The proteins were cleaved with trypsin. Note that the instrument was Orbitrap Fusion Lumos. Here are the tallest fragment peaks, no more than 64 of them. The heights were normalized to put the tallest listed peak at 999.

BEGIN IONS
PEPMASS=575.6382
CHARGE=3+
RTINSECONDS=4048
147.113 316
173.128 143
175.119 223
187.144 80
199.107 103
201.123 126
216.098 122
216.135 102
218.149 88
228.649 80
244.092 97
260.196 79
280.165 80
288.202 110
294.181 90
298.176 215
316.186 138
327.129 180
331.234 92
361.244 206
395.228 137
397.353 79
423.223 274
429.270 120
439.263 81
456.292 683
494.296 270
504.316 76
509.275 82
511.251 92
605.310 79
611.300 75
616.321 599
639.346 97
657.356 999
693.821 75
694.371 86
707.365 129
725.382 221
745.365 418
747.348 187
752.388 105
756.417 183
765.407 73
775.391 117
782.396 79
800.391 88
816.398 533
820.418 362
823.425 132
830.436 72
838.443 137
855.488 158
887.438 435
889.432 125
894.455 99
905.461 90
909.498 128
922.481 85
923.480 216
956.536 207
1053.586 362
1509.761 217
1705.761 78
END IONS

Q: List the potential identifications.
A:
#1 SKPPLDSLAAEC[Carbamidomethyl]PAIR, probability 99%

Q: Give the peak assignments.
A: 175.119 is y1+; 199.107 is b2-NH3+; 216.135 is b2+; 228.649 is y4++; 288.202 is y2+; 423.223 is internal PPLD; 439.263 is y4-NH3+; 456.292 is y4+; 616.321 is y5+; 707.365 is b7-H2O+; 725.382 is b7+; 745.365 is y6+; 816.398 is y7+; 887.438 is y8+; 909.498 is b9+; 1509.761 is y14+

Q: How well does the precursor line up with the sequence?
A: The m/z calculates to 575.6382, so the error is 0.0 ppm.

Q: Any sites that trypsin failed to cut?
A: No, none.